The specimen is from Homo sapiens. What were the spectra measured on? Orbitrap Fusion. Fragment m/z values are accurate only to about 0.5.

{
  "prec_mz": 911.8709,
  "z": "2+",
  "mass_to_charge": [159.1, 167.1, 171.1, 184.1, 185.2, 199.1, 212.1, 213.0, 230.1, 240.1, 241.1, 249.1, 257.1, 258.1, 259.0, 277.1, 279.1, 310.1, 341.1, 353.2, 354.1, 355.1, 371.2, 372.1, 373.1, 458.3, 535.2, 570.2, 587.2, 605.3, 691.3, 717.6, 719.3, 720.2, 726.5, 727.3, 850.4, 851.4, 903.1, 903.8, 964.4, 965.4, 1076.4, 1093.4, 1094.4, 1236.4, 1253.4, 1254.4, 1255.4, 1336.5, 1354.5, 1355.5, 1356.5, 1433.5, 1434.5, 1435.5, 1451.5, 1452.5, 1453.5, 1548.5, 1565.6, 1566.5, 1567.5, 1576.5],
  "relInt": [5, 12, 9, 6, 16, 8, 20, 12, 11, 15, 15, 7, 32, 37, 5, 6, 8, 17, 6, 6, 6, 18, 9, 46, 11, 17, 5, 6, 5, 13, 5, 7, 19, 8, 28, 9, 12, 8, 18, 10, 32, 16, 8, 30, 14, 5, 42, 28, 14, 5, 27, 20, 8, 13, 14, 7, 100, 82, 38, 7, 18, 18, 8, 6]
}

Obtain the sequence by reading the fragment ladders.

The precursor sits at m/z 911.8709 with charge 2+, so the neutral mass is 1821.727 Da.

Starting from water plus a proton (19.018), the y series reads from the C-terminus:
y ion 185.2: +166.2 = an unassigned stretch
y ion 371.2: +186.0 = W
y ion 458.3: +87.1 = S
y ion 605.3: +147.0 = F
y ion 719.3: +114.0 = N
y ion 850.4: +131.1 = M
y ion 964.4: +114.0 = N
y ion 1093.4: +129.0 = E
y ion 1253.4: +160.0 = C(+57.02)
y ion 1354.5: +101.1 = T
y ion 1451.5: +97.0 = P
y ion 1565.6: +114.1 = N
From the final y ion to the whole peptide (MH+): 257.1 = a gap, perhaps A + W, or C(+57.02) + P, or E + K/Q, or R + T

b series from the N-terminal end, starting value H+ (1.007):
b2 258.1: +257.1 = a gap, perhaps A + W, or C(+57.02) + P, or E + K/Q, or R + T
b3 372.1: +114.0 = N
b5 570.2: +198.1 = a gap, perhaps P + T, or V + V

What the steps support is (257.1 Da)NPTC(cam)ENMNFSW(166.2 Da); they leave the rest open.

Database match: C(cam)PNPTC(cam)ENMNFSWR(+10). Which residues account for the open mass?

257.1: C(cam)P, 257.083 by calculation
166.2: R(+10), 166.109 by calculation
The peptide's calculated mass is 1821.726 Da.

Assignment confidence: 0.99
Fragment assignments: 185.2 y1, 371.2 y2, 458.3 y3, 605.3 y4, 719.3 y5, 850.4 y6, 964.4 y7, 1093.4 y8, 1253.4 y9, 1354.5 y10, 1451.5 y11, 726.5 y11++, 1565.6 y12, 258.1 b2, 372.1 b3, 570.2 b5, 167.1 y1-H2O, 353.2 y2-H2O, 587.2 y4-H2O, 1076.4 y8-NH3, 1236.4 y9-NH3, 1336.5 y10-H2O, 1433.5 y11-H2O, 1548.5 y12-NH3, 240.1 b2-H2O, 241.1 b2-NH3, 355.1 b3-NH3, 230.1 a2, 1434.5 y11-NH3 or b12-H2O, 903.1 precursor-H2O++, 903.8 precursor-NH3++, 159.1 immonium W, 373.1 b3 13C, 720.2 y5 13C, 851.4 y6 13C, 965.4 y7 13C, 1094.4 y8 13C, 1254.4 y9 13C, 1355.5 y10 13C, 1566.5 y12 13C